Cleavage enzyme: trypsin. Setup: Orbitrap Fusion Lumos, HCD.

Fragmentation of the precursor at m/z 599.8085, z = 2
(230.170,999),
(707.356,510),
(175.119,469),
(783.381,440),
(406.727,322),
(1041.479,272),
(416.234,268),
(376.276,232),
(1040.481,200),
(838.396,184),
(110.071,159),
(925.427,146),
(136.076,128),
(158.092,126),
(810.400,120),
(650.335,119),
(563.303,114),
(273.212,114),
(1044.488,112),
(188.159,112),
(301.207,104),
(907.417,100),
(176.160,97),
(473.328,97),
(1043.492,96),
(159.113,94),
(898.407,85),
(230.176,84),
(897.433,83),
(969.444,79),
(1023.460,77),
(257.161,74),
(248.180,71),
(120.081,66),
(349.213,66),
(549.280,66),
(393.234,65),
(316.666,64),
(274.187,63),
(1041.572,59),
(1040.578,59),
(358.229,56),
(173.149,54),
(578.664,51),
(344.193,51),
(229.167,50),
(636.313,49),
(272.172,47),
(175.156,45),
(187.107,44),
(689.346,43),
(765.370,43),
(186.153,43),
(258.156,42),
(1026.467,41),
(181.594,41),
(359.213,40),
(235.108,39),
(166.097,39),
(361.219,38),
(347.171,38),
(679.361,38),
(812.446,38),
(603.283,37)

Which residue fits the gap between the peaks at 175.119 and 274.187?
They sit 99.068 apart, and that matches valine (V) (residue mass 99.068).

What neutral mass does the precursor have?
Subtract 1.00728 from the m/z and multiply the result by 2: 1197.602 Da.

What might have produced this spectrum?
[TMT6plex]-ADFSGMSVR, 0.99

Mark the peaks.
immonium F (120.081) | y1-NH3 (158.092) | internal SV-CO (159.113) | y1 (175.119) | internal SV (187.107) | tag ion (230.170) | internal FS (235.108) | y2-NH3 (257.161) | a1 (273.212) | y2 (274.187) | b1 (301.207) | y3-NH3 (344.193) | y3 (361.219) | b2 (416.234) | y5 (549.280) | b3 (563.303) | y6 (636.313) | b4 (650.335) | a5 (679.361) | b5-H2O (689.346) | b5 (707.356) | y7-H2O (765.370) | y7 (783.381) | a6 (810.400) | b6 (838.396) | a7 (897.433) | y8 (898.407) | b7-H2O (907.417) | b7 (925.427)

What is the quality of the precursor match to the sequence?
Taking 599.8080 as the calculated m/z, the error equals +0.8 ppm.